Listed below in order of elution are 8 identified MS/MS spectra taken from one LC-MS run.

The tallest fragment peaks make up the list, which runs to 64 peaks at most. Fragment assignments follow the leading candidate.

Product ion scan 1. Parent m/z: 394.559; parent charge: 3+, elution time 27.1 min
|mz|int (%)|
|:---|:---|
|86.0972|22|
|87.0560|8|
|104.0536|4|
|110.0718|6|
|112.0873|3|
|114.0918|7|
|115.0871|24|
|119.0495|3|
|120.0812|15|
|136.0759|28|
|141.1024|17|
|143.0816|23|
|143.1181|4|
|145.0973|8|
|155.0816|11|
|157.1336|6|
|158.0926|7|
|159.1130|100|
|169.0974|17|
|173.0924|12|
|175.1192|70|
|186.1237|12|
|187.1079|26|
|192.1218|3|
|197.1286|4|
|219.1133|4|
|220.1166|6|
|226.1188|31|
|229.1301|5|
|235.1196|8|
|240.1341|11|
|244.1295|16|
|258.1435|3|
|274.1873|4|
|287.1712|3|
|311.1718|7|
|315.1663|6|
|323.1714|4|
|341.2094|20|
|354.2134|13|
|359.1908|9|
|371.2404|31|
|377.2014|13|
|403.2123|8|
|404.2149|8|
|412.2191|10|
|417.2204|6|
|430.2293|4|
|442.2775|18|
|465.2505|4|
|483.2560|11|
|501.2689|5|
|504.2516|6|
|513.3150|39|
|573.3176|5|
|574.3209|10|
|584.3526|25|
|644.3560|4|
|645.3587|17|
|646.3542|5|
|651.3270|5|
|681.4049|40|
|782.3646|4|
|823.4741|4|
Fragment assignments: 175.1192 y1 +R, 274.1873 y2 +V, 371.2404 y3 +P, 186.1237 y3^2+, 442.2775 y4 +A, 513.3150 y5 +A, 584.3526 y6 +A, 681.4049 y7 +P, 341.2094 y7^2+, 823.4741 y9 +AA, 187.1079 b2 +SV, 258.1435 b3 +A, 359.1908 b4 +T, 430.2293 b5 +A, 501.2689 b6 +A, 158.0926 y1-NH3, 354.2134 y3-NH3, 169.0974 b2-H2O, 240.1341 b3-H2O, 412.2191 b5-H2O, 483.2560 b6-H2O, 159.1130 a2, 115.0871 int. AA-CO, 143.0816 int. AA, 145.0973 int. AT-CO, 155.0816 int. AT-H2O, 173.0924 int. AT, 197.1286 int. PV, 226.1188 int. ATA-H2O, 244.1295 int. ATA, 311.1718 int. AAPA, 315.1663 int. ATAA, 112.0873 R-NH3 immonium
Candidates: {"SVATAAPAAAPVR": "near certain"}
Intensity explained: 72%; Bond coverage: 11 of 12; Species: Paracoccus denitrificans; Precursor neutral mass: 1180.655 Da

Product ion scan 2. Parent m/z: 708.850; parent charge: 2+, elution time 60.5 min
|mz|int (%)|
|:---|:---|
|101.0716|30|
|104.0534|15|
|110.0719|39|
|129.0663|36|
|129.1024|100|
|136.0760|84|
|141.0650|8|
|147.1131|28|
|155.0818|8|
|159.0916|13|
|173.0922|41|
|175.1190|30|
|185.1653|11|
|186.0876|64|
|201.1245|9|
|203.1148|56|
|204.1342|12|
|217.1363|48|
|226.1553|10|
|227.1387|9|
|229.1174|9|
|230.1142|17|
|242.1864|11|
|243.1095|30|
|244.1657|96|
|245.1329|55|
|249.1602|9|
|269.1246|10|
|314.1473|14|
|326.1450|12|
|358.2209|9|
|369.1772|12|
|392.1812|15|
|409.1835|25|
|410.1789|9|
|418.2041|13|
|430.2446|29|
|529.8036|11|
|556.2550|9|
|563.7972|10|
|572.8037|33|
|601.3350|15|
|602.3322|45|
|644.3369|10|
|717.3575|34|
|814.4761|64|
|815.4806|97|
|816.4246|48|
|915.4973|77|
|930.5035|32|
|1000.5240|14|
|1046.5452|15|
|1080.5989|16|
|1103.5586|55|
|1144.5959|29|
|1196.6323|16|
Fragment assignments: 147.1131 y1 +K, 244.1657 y2 +P, 430.2446 y3 +W, 602.3322 y5 +AT, 717.3575 y6 +D, 816.4246 y7 +V, 915.4973 y8 +V, 1046.5452 y9 +M, 1103.5586 y10 +G, 129.0663 b2 +AG, 186.0876 b3 +G, 314.1473 b4 +Q, 129.1024 y1-H2O, 226.1553 y2-H2O, 227.1387 y2-NH3, 101.0716 a2, 243.1095 int. GGQ, 104.0534 M immonium, 159.0916 W immonium
Candidates: {"AGGQGMVVDATWPK": "near certain"}
Intensity explained: 45%; Bond coverage: 11 of 13; Species: Paracoccus denitrificans; Precursor neutral mass: 1415.685 Da

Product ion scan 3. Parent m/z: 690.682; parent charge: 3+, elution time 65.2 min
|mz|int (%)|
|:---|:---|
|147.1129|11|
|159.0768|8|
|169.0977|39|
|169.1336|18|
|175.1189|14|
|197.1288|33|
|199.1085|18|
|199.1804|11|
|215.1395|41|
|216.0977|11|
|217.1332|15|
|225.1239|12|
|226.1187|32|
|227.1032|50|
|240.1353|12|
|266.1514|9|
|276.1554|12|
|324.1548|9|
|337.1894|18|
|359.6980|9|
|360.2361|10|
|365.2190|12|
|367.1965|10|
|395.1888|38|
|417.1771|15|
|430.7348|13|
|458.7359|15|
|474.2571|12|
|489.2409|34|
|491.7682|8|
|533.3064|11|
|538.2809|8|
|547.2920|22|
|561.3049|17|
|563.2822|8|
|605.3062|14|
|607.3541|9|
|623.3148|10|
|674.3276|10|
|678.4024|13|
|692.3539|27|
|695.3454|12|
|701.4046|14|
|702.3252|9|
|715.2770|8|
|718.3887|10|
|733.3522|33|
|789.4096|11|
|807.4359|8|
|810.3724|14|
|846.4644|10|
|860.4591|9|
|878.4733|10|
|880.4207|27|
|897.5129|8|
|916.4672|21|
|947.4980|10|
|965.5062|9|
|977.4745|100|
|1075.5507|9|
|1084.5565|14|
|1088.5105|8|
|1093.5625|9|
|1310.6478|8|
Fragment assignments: 147.1129 y1 +K, 276.1554 y2 +E, 561.3049 y4 +WV, 733.3522 y6 +GD, 880.4207 y7 +F, 977.4745 y8 +P, 489.2409 y8^2+, 623.3148 b5, 807.4359 b7 +LA, 878.4733 b8 +A, 965.5062 b9 +S, 1093.5625 b10 +Q, 1088.5105 y9-NH3, 225.1239 b2-H2O, 605.3062 b5-H2O, 718.3887 b6-H2O, 359.6980 b6-H2O^2+, 860.4591 b8-H2O, 430.7348 b8-H2O^2+, 947.4980 b9-H2O, 1075.5507 b10-H2O, 538.2809 b10-H2O^2+, 215.1395 a2, 159.0768 int. AS, 216.0977 int. SQ, 226.1187 int. QP, 417.1771 int. PFGD, 702.3252 int. PFGDWV
Candidates: {"EIKDHLAASQPFGDWVEK": "near certain"}
Intensity explained: 47%; Bond coverage: 10 of 17; Species: Paracoccus denitrificans; Precursor neutral mass: 2069.024 Da

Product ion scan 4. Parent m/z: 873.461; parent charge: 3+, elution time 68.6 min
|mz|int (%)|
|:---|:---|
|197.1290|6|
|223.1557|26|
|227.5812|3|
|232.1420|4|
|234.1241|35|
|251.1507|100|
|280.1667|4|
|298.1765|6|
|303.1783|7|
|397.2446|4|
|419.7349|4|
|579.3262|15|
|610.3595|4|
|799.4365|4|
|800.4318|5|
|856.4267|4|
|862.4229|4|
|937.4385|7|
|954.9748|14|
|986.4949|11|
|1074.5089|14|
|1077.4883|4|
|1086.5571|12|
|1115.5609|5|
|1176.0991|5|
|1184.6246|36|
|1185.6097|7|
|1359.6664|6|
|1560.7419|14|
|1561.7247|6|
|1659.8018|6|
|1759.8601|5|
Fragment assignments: 232.1420 y2 +GR, 303.1783 y3 +A, 579.3262 y5 +YI, 937.4385 y8 +NED, 1359.6664 y12, 1560.7419 y14 +SN, 1659.8018 y15 +V, 986.4949 y19^2+, 1086.5571 y21^2+ +TV, 1184.6246 y23^2+ +PV, 251.1507 b2 +LH, 1176.0991 y23-NH3^2+, 1185.6097 b23-NH3^2+, 223.1557 a2, 197.1290 int. PV, 280.1667 int. PVT-H2O, 298.1765 int. PVT, 397.2446 int. PVTV
Candidates: {"LHPVTVGGVVVSNATLHNEDYIAGR": "very likely"}
Intensity explained: 71%; Bond coverage: 10 of 24; Species: Paracoccus denitrificans; Precursor neutral mass: 2617.361 Da

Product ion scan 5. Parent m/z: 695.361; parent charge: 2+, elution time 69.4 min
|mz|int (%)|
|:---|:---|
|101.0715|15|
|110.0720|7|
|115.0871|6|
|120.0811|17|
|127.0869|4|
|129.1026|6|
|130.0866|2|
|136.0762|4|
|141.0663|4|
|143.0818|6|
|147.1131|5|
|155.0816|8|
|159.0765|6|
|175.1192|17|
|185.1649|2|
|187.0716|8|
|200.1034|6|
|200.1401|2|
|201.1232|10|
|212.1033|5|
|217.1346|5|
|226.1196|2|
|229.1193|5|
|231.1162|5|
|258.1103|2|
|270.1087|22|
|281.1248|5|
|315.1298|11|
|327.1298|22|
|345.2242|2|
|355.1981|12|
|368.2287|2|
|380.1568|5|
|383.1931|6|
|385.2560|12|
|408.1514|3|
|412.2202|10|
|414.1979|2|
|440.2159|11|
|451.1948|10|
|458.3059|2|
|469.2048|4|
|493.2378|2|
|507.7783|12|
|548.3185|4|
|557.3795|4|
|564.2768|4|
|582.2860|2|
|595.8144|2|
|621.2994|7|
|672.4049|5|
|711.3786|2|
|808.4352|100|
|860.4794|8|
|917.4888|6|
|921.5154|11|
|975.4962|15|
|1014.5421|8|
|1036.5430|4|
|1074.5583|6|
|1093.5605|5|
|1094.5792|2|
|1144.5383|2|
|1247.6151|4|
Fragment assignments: 175.1192 y1 +R, 385.2560 y3 +PI, 548.3185 y4 +Y, 711.3786 y5 +Y, 808.4352 y6 +P, 921.5154 y7 +I, 1036.5430 y8 +D, 1093.5605 y9 +G, 595.8144 y10^2+ +P, 143.0818 b2 +AA, 200.1034 b3 +G, 469.2048 b6 +PGD, 582.2860 b7 +I, 368.2287 y3-NH3, 451.1948 b6-H2O, 564.2768 b7-H2O, 115.0871 a2, 212.1033 int. GPG, 226.1196 int. AGP, 270.1087 int. PGD, 327.1298 int. GPGD, 383.1931 int. PGDI, 136.0762 Y immonium
Candidates: {"AAGPGDIPYYPIR": "near certain"}
Intensity explained: 50%; Bond coverage: 10 of 12; Species: Paracoccus denitrificans; Precursor neutral mass: 1388.707 Da

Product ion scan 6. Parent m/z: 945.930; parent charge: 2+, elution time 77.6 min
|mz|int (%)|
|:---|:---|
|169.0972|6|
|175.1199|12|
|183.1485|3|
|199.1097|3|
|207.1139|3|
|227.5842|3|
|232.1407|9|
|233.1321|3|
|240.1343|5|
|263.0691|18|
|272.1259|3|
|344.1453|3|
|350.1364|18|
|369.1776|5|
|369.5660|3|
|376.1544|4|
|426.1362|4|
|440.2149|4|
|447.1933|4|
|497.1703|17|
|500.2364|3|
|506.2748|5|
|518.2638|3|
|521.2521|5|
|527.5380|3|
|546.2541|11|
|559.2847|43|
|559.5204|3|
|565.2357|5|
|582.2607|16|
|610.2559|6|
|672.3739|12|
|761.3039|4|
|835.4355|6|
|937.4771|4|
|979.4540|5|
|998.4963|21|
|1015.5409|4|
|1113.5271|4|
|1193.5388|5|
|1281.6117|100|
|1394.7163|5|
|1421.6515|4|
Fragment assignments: 175.1199 y1 +R, 232.1407 y2 +G, 559.2847 y5 +PTE, 672.3739 y6 +L, 835.4355 y7 +Y, 998.4963 y8 +Y, 1113.5271 y9 +D, 1281.6117 y11 +PA, 350.1364 b3 +AYD, 497.1703 b4 +M[Oxidation], 610.2559 b5 +L, 546.2541 b5-CH4SO, 207.1139 a2, 582.2607 a5, 169.0972 int. PA, 199.1097 int. PT, 263.0691 int. DM[Oxidation], 376.1544 int. DM[Oxidation]L, 426.1362 int. YDM[Oxidation]
Candidates: {"AYDM[Oxidation]LPADYYLPTEGR": "near certain"}
Intensity explained: 77%; Bond coverage: 10 of 15; Species: Paracoccus denitrificans; Precursor neutral mass: 1889.845 Da

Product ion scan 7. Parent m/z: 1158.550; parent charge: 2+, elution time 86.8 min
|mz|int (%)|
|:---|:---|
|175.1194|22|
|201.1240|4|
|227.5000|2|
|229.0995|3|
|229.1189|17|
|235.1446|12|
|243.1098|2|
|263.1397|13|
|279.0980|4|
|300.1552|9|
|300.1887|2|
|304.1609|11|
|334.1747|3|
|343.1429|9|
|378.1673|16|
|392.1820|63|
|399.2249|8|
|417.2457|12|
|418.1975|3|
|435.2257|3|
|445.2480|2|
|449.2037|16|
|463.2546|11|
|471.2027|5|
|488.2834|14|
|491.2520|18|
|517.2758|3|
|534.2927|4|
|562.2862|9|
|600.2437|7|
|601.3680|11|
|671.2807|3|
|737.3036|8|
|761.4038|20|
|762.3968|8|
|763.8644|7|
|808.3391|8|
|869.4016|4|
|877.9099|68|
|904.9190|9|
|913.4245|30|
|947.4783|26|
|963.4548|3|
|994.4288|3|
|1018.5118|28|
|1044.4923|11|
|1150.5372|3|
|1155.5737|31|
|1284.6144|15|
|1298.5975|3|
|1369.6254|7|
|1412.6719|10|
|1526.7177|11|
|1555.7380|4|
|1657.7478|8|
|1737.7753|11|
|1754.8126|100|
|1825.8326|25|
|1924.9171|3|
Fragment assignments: 175.1194 y1 +R, 304.1609 y2 +E, 417.2457 y3 +I, 488.2834 y4 +A, 601.3680 y5 +L, 761.4038 y6 +C[Carbamidomethyl], 947.4783 y7 +W, 1018.5118 y8 +A, 1155.5737 y9 +H, 1284.6144 y10 +E, 1412.6719 y11 +Q, 1526.7177 y12 +N, 763.8644 y12^2+, 1657.7478 y13 +M, 1754.8126 y14 +P, 877.9099 y14^2+, 1825.8326 y15 +A, 913.4245 y15^2+, 1924.9171 y16 +V, 1044.4923 y17^2+ +Y, 229.1189 b2 +LD, 392.1820 b3 +Y, 491.2520 b4 +V, 562.2862 b5 +A, 1298.5975 b11, 1369.6254 b12 +A, 1737.7753 y14-NH3, 869.4016 y14-NH3^2+, 904.9190 y15-NH3^2+, 201.1240 a2, 463.2546 a4, 534.2927 a5, 229.0995 int. PM, 235.1446 int. YV-CO, 243.1098 int. NQ, 263.1397 int. YV, 279.0980 int. DY, 334.1747 int. YVA, 343.1429 int. PMN, 378.1673 int. DYV, 449.2037 int. DYVA, 471.2027 int. PMNQ, 600.2437 int. PMNQE, 737.3036 int. PMNQEH
Candidates: {"LDYVAPMNQEHAWC[Carbamidomethyl]LAIER": "near certain"}
Intensity explained: 92%; Bond coverage: 17 of 18; Species: Paracoccus denitrificans; Precursor neutral mass: 2315.085 Da

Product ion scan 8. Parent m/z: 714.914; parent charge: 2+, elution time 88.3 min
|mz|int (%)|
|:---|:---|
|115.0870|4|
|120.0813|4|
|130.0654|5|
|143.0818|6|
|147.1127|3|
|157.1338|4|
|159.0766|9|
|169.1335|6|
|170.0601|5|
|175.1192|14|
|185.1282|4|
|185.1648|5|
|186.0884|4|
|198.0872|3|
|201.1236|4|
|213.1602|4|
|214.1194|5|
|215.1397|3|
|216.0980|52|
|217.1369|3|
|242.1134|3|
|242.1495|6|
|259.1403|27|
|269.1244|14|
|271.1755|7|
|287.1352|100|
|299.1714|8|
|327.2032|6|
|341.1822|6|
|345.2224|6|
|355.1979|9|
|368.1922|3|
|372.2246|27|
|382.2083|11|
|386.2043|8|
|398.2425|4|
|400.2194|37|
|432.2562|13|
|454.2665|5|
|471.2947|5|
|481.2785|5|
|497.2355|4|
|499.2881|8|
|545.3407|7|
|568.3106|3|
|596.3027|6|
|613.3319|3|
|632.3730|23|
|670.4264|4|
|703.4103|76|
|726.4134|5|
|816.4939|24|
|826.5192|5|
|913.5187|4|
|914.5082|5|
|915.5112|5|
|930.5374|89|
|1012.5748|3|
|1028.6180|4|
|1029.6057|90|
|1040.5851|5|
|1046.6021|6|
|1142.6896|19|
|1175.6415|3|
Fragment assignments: 175.1192 y1 +R, 345.2224 y3 +GL, 432.2562 y4 +S, 545.3407 y5 +I, 632.3730 y6 +S, 703.4103 y7 +A, 816.4939 y8 +I, 930.5374 y9 +N, 1029.6057 y10 +V, 1142.6896 y11 +I, 159.0766 b2 +TG, 216.0980 b3 +G, 287.1352 b4 +A, 400.2194 b5 +I, 499.2881 b6 +V, 613.3319 b7 +N, 726.4134 b8 +I, 271.1755 y2-NH3, 913.5187 y9-NH3, 1012.5748 y10-NH3, 198.0872 b3-H2O, 269.1244 b4-H2O, 382.2083 b5-H2O, 481.2785 b6-H2O, 596.3027 b7-NH3, 259.1403 a4, 372.2246 a5, 471.2947 a6, 157.1338 int. AI-CO, 185.1282 int. AI, 185.1648 int. IV-CO, 186.0884 int. GGA, 201.1236 int. SI, 213.1602 int. IV, 214.1194 int. VN, 242.1495 int. GAI, 299.1714 int. NIA, 327.2032 int. IVN, 386.2043 int. NIAS, 398.2425 int. AIVN
Candidates: {"TGGAIVNIASISGLR": "near certain"}
Intensity explained: 87%; Bond coverage: 12 of 14; Species: Paracoccus denitrificans; Precursor neutral mass: 1427.813 Da

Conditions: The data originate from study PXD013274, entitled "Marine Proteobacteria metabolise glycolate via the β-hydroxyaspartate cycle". The analysed material came from Paracoccus denitrificans PD1222. The sample: strain: PD1222; material: cells; time: mid-exponential phase; extract: SDS lysate, tryptic peptides (SP3). Proteins were subjected to digestion with trypsin. Source instrument: Q Exactive.